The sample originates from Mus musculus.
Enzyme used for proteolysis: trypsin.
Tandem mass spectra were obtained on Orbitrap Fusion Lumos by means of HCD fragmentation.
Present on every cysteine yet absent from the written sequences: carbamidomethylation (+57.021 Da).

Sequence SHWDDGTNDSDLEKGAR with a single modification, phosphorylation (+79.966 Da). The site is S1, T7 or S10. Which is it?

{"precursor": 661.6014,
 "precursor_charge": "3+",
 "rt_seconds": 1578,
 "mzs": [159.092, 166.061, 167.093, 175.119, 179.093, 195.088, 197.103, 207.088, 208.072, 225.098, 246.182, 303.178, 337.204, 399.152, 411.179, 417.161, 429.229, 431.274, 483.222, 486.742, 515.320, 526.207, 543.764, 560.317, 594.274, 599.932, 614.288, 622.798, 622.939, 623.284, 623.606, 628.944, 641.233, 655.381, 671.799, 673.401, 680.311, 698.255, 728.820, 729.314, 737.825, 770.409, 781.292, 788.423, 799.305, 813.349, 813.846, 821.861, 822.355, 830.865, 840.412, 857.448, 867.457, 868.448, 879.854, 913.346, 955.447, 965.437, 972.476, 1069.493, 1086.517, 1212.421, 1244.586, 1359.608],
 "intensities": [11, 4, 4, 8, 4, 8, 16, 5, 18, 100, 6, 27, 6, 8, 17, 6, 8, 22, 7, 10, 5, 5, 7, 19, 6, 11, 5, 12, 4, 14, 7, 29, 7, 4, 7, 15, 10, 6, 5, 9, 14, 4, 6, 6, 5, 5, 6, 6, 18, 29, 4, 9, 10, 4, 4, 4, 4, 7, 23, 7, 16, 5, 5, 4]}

S10 is the site: SHWDDGTNDS(ph)DLEKGAR. It is S10, and not T7, that fits b7 at 799.305 and b8 at 913.346. Localization to S10 is in line with b2 at 225.098, b3 at 411.179 and b5 at 641.233; localization to S1 is not.

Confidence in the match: near certain
Ions assigned: {"175.119": "y1", "303.178": "y3", "431.274": "y4", "560.317": "y5", "673.401": "y6", "337.204": "y6^2", "788.423": "y7", "879.854": "y15^2", "225.098": "b2", "411.179": "b3", "526.207": "b4", "641.233": "b5", "698.255": "b6", "799.305": "b7", "913.346": "b8", "857.448": "y8-H3PO4", "429.229": "y8-H3PO4^2", "972.476": "y9-H3PO4", "486.742": "y9-H3PO4^2", "1086.517": "y10-H3PO4", "543.764": "y10-H3PO4^2", "1244.586": "y12-H3PO4", "622.798": "y12-H3PO4^2", "1359.608": "y13-H3PO4", "680.311": "y13-H3PO4^2", "737.825": "y14-H3PO4^2", "830.865": "y15-H3PO4^2", "207.088": "b2-H2O", "781.292": "b7-H2O", "1212.421": "b11-H3PO4", "197.103": "a2", "628.944": "prec-H3PO4^3", "159.092": "imm(W)"}